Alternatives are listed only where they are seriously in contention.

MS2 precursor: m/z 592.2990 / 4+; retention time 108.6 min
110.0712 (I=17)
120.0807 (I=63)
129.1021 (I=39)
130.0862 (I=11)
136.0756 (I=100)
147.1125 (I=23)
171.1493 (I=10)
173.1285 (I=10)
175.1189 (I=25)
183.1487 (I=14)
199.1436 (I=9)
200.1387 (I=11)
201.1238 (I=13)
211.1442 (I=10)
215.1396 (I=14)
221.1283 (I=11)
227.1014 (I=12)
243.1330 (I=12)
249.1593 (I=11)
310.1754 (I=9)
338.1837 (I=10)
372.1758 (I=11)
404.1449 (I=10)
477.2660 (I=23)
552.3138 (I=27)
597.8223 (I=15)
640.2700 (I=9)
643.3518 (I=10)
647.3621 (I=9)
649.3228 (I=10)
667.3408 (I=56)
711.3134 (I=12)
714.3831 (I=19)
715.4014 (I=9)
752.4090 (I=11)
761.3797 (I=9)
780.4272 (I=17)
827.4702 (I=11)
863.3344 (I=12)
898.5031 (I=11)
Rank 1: IEEVPELPLVVEDKVEGYKK with an iron(III) ion in place of three protons (+52.911 Da); the site is not settled, probability 40%; alternatively another sequence or form, probability 60%
Precursor neutral mass: 2365.167 Da
Peak labels:
mz,ion
129.1021,y1-H2O
130.0862,y1-NH3
136.0756,immonium Y
147.1125,y1
215.1396,a2
243.1330,b2
372.1758,b3
597.8223,y10++
863.3344,b7

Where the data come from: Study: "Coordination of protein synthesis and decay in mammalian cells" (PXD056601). Species of origin: Mus musculus. Digestion protease: trypsin. Instrument: Orbitrap Exploris 480; fragmentation: HCD.